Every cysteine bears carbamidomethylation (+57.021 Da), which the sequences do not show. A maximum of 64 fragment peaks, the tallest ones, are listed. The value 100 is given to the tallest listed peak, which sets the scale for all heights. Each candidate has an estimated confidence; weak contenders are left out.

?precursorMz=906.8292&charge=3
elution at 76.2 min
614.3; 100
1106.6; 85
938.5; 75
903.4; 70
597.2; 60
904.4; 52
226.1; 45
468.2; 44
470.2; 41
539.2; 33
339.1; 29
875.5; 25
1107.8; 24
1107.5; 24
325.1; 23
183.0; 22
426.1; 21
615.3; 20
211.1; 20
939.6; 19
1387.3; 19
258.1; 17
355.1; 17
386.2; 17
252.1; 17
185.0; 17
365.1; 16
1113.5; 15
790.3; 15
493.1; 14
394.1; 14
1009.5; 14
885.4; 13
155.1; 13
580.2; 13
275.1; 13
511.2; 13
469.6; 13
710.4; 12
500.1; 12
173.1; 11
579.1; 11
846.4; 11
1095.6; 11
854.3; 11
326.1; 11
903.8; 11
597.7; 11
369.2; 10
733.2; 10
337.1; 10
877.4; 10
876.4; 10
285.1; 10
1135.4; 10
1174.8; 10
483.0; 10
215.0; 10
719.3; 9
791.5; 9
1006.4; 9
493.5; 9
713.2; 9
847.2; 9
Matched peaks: 155.1 = b2; 252.1 = b3; 275.1 = y2; 365.1 = b4; 386.2 = y3-H2O; 470.2 = y8++; 614.3 = y5; 615.3 = y5 13C; 719.3 = b7; 790.3 = b8; 846.4 = b16-H2O++; 875.5 = a9; 885.4 = b9-H2O; 903.4 = b9; 938.5 = y8; 1009.5 = y9; 1095.6 = b11-H2O; 1106.6 = y10; 1107.5 = y10 13C; 1113.5 = b11
Match: GPPLPQEAIPLQEELPAPQVPIEQK
P(correct): 99%
Calculated mass: 2717.4640 Da; Specificity: one end was not made by the enzyme; Order not fixed by the main ion series: G1-P2, P5-E7, P10-L11, Q12-L15, P18-V20, P21-E23, Q24-K25

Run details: Protease: trypsin. Peptide fragmentation: HCD. The fragment scans are low resolution (about ±0.5 m/z).